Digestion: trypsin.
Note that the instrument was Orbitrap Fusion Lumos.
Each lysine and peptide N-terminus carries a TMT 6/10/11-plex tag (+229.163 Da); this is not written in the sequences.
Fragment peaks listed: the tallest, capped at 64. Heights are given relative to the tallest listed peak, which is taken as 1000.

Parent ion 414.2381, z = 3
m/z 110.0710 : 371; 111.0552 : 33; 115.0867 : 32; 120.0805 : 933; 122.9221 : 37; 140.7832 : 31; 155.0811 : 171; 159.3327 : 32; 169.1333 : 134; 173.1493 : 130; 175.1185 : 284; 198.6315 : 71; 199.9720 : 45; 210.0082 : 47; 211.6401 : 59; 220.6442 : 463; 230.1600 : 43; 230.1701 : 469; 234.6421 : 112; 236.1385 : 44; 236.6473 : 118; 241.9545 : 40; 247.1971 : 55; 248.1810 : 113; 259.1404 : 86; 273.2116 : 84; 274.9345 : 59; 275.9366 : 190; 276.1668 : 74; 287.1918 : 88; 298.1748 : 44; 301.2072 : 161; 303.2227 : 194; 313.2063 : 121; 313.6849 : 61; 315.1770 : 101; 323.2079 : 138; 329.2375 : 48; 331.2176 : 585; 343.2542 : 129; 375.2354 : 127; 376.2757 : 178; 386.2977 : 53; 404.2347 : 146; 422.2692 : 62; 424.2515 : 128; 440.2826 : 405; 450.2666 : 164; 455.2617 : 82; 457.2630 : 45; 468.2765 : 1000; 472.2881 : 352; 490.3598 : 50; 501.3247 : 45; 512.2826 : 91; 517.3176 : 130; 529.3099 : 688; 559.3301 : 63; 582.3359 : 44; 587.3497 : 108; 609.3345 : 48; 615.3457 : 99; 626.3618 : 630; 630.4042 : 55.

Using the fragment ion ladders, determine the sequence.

With m/z 414.2381 and charge 3+, the precursor has a neutral mass of 1239.692 Da.

y ladder (C-terminus first), start = water + proton (19.018):
y1 175.1185: +156.1007 = R
y2 276.1668: +101.0483 = T
y3 375.2354: +99.0686 = V
y4 472.2881: +97.0527 = P
y5 529.3099: +57.0218 = G
y6 626.3618: +97.0519 = P
The whole peptide (MH+) lies 614.34 above the last y ion, matching an unassigned stretch

b ions, from the N-terminus, starting at a proton (1.007):
b1 331.2176: +330.2103 = T with the terminal +229.16
b2 468.2765: +137.0589 = H
b3 615.3457: +147.0692 = F

The peptide assignment is THFPGPVTR, for which the calculated mass is 1239.693 Da.

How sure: confident
Explained peaks: 110.0710 -> H immonium; 120.0805 -> F immonium; 155.0811 -> int(PG); 175.1185 -> y1; 230.1701 -> intact tag; 234.6421 -> b2^2+; 236.6473 -> y4^2+; 259.1404 -> y2-17; 276.1668 -> y2; 298.1748 -> int(PVT); 303.2227 -> a1; 313.6849 -> y6^2+; 331.2176 -> b1; 375.2354 -> y3; 440.2826 -> a2; 450.2666 -> b2-18; 455.2617 -> y4-17; 468.2765 -> b2; 472.2881 -> y4; 512.2826 -> y5-17; 529.3099 -> y5; 587.3497 -> a3; 609.3345 -> y6-17; 615.3457 -> b3; 626.3618 -> y6